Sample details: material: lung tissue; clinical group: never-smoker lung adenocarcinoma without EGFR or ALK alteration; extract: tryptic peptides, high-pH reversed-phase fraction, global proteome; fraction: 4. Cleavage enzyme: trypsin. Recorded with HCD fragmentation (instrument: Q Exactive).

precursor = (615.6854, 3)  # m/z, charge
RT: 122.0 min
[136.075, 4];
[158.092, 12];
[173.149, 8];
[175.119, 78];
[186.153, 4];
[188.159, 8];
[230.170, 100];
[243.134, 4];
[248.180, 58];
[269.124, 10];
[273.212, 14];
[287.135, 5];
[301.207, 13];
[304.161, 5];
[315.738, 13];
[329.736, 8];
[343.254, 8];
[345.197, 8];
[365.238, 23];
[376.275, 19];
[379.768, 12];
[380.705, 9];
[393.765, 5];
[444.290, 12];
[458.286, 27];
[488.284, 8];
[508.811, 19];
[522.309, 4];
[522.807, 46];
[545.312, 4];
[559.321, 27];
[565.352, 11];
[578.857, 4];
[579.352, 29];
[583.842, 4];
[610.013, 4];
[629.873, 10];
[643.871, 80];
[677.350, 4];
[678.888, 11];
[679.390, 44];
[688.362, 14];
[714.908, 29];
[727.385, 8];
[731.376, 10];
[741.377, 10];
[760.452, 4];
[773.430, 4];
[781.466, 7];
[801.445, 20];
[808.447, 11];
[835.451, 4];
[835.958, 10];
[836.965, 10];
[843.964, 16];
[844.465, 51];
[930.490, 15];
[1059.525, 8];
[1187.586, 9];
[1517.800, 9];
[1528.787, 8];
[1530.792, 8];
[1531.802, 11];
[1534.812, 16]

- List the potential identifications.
  [+229.1629]-AK[+229.1629]QEELEAALQ[+0.9840]R 99%

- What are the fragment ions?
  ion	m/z
y1-NH3	158.09
y1	175.12
tag ion	230.17
int(EL)	243.13
a1	273.21
y2-NH3	287.14
b1	301.21
y2	304.16
b2^2	329.74
b3^2	393.77
b4^2	458.29
y4	488.28
b5^2	522.81
y5	559.32
b6^2	579.35
prec-NH3^3	610.01
b7^2	643.87
b8^2	679.39
y6	688.36
b9^2	714.91
y7	801.45
y8	930.49
y9	1059.53
y10	1187.59